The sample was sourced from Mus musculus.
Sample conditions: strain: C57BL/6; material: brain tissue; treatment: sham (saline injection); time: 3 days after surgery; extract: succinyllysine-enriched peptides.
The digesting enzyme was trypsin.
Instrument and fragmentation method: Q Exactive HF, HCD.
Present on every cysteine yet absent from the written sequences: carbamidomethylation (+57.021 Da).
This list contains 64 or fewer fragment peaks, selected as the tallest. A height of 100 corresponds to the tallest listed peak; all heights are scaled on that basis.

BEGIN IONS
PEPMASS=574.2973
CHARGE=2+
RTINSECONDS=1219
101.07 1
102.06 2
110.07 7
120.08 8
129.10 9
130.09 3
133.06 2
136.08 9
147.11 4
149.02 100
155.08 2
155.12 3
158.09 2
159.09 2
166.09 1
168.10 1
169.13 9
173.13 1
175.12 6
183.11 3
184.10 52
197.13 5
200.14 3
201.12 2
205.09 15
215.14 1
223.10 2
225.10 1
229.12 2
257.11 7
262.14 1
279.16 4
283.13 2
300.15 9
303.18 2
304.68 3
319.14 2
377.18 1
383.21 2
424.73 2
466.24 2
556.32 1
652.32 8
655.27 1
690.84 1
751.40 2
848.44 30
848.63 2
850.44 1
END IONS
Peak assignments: y1 175.12, y3 303.18, y4 466.24, y5 652.32, y6 751.40, y7 848.44, y7^2 424.73, b2 300.15, y1-NH3 158.09, b2-NH3 283.13, internal-PVW 383.21, imm. Y 136.08, imm. W 159.09
Interpretation: AK[Succinyl]PVWYAGR
Confidence in the match: very high, 99%
Calculated monoisotopic mass: 1146.5822 Da | Precursor error: -1.9 ppm | Matched intensity: 23% | Protein match: 2-oxoglutarate dehydrogenase complex component E1 (Ogdh, Q60597) | Measured neutral mass: 1146.580 Da